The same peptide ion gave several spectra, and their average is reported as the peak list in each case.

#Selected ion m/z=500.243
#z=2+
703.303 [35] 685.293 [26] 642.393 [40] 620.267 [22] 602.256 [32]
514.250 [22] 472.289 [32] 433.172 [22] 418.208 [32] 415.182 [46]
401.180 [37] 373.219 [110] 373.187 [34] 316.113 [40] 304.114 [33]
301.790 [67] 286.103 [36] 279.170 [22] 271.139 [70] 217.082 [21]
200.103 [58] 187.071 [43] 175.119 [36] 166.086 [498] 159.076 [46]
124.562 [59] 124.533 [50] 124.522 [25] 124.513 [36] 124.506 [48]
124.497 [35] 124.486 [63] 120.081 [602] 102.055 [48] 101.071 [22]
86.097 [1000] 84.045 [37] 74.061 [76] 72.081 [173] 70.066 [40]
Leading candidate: QAAFSDTIF [0.99]
Mods: none
Share of listed intensity explained: 70%
Protein match: Glutamate/aspartate import solute-binding protein (gltI, P37902)
Order not shown by the fragments: Q1-A2, S5-D6
Peak assignments: y1 at 166.086, y2 at 279.170, b2 at 200.103, b3 at 271.139, b4 at 418.208, b6 at 620.267, b4-NH3 at 401.180, b6-H2O at 602.256, b7-H2O at 703.303, a1 at 101.071, internal-DT at 217.082, internal-SDT-H2O at 286.103, internal-SDT at 304.114, Imm-T at 74.061, Imm-Q-NH3 at 84.045, Imm-L/I at 86.097, Imm-F at 120.081

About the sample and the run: Organism(s): Escherichia coli. Fragmentation = HCD.